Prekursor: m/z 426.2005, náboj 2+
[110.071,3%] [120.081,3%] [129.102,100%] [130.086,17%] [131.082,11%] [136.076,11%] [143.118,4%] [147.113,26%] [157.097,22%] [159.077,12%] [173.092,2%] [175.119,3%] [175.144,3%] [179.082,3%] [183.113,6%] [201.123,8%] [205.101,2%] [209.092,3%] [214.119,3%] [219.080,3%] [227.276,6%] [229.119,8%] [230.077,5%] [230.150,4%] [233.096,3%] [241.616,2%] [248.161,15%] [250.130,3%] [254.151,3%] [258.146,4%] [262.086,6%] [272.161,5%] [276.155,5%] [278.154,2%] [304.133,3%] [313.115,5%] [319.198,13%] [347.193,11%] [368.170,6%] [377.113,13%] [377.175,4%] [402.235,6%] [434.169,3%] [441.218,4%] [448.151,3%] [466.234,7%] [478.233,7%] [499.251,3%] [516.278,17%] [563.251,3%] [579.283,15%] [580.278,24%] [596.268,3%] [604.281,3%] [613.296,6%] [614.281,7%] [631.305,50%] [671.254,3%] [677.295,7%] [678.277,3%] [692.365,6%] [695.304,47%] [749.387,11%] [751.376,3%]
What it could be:
#1 [Carbamyl]-LDNM[Oxidation]ATK, probability 85%
Modifications: carbamylation on the N-terminus and oxidation on M4
Share of listed intensity explained: 65%
Stretches of unproven order: none
Assignments: 129.102 -> a1, 130.086 -> y1-NH3, 147.113 -> y1, 157.097 -> b1, 173.092 -> internal-AT, 219.080 -> internal-M[Oxidation]A, 230.077 -> internal-DN, 230.150 -> y2-H2O, 248.161 -> y2, 262.086 -> internal-NM[Oxidation], 319.198 -> y3, 377.113 -> internal-DNM[Oxidation], 402.235 -> y4-CH4SO, 434.169 -> internal-NM[Oxidation]AT, 448.151 -> internal-DNM[Oxidation]A, 466.234 -> y4, 516.278 -> y5-CH4SO, 563.251 -> y5-NH3, 580.278 -> y5, 631.305 -> y6-CH4SO, 677.295 -> y6-H2O, 678.277 -> y6-NH3, 695.304 -> y6

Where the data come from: Digested with trypsin. Note that fragmentation was by HCD.